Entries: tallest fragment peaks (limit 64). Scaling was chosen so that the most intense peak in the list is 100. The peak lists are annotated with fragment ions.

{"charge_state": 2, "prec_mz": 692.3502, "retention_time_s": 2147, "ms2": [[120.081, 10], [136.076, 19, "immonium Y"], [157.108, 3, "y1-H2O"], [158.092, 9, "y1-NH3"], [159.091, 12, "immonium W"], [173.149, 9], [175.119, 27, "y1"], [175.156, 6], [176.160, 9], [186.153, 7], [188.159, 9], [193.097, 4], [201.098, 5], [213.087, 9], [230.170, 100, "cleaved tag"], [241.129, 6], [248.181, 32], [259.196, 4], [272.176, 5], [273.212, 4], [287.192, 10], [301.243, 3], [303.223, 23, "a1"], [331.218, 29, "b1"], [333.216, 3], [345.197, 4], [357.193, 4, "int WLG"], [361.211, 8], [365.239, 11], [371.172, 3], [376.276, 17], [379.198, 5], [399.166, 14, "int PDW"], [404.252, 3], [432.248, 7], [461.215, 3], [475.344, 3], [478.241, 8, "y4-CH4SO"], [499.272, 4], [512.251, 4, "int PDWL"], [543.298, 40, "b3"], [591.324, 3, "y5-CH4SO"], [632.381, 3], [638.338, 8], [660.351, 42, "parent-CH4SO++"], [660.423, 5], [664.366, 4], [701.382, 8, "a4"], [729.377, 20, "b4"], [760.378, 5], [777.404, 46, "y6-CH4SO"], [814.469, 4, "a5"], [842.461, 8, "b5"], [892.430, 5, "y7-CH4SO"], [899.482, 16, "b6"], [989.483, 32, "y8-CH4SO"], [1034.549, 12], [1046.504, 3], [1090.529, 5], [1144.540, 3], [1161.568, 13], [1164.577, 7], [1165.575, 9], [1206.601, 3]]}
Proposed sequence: (+229.16)-TPDWLGYM(+15.99)R - 0.99
PTMs: a TMT 6/10/11-plex tag on the N-terminus and oxidation on M8; Molecular formula: C60[13C]4H95N14[15N]O17S; Theoretical neutral mass: 1382.6856 Da; Error: +0.2 ppm; Precursor neutral mass: 1382.686 Da

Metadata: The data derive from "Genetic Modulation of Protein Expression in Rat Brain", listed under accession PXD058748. Sample from Rattus norvegicus. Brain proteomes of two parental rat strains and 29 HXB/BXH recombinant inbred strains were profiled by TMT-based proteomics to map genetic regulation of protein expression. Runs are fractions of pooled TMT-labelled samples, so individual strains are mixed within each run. Recorded for this sample: material: whole brain. Peptides were produced with trypsin as the protease. Instrument = Orbitrap Fusion; fragmentation = HCD.